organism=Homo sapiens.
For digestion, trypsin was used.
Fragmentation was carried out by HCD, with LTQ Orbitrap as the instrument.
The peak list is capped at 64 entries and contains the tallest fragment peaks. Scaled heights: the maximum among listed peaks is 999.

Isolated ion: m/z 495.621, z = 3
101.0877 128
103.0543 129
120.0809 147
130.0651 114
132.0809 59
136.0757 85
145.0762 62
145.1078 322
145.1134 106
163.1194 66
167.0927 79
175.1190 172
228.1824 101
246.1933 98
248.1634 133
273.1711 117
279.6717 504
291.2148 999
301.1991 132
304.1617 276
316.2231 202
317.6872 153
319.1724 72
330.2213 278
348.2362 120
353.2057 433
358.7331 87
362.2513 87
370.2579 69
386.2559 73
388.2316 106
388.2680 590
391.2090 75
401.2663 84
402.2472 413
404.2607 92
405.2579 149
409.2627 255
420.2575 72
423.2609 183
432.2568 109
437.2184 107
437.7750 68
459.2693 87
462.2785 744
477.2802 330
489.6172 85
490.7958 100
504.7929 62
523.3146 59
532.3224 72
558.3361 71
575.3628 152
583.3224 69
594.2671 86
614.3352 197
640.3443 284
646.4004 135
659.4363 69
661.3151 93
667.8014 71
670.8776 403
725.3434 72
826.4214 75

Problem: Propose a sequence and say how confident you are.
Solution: [iTRAQ4plex]-IK[iTRAQ4plex]EWYE[Carbamidomethyl]K[iTRAQ4plex]
Assignment confidence: 0.90

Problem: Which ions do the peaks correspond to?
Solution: 291.2148 is y1+; 477.2802 is y2+; 640.3443 is y3+; 826.4214 is y4+; 614.3352 is y6++; 659.4363 is b3+; 330.2213 is b3++; 423.2609 is b4++; 504.7929 is b5++; 459.2693 is y2-H2O+; 489.6172 is prec-H2O+++; 136.0757 is imm(Y)